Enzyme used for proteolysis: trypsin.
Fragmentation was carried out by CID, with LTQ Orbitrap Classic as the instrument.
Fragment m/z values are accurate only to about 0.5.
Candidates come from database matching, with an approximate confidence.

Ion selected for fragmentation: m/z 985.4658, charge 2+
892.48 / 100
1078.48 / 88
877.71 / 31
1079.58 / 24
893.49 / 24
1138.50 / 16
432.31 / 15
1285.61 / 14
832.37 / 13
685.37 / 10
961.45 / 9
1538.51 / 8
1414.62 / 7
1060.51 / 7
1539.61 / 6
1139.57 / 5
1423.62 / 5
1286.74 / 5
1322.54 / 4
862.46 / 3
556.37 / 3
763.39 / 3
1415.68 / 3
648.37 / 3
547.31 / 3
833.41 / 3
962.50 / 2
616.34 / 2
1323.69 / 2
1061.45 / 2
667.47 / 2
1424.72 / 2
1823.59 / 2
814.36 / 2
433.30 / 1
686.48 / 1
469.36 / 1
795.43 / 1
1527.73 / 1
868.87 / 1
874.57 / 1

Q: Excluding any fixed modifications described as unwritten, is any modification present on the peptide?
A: No, none to report.

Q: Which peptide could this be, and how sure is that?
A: {"TDPELEFFVPFTDPGMK": 0.99}

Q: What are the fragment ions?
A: [(432.31, "y4"), (433.30, "y4 isotope"), (547.31, "y5"), (556.37, "b5"), (648.37, "y6"), (685.37, "b6"), (686.48, "b6 isotope"), (795.43, "y7"), (814.36, "b7-H2O"), (832.37, "b7"), (833.41, "b7 isotope"), (877.71, "y15^2+"), (892.48, "y8"), (893.49, "y8 isotope"), (961.45, "b8-H2O"), (962.50, "b8-H2O isotope"), (1060.51, "b9-H2O"), (1061.45, "b9-H2O isotope"), (1078.48, "b9"), (1079.58, "b9 isotope"), (1138.50, "y10"), (1139.57, "y10 isotope"), (1285.61, "y11"), (1286.74, "y11 isotope"), (1322.54, "b11"), (1323.69, "b11 isotope"), (1414.62, "y12"), (1415.68, "y12 isotope"), (1423.62, "b12"), (1424.72, "b12 isotope"), (1538.51, "b13"), (1539.61, "b13 isotope")]

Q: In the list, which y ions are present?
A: y4, y5, y6, y7, y8, y10, y11, y12 and y15.

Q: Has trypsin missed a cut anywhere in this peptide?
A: There are none.

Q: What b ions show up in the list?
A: b5, b6, b7, b9, b11, b12 and b13.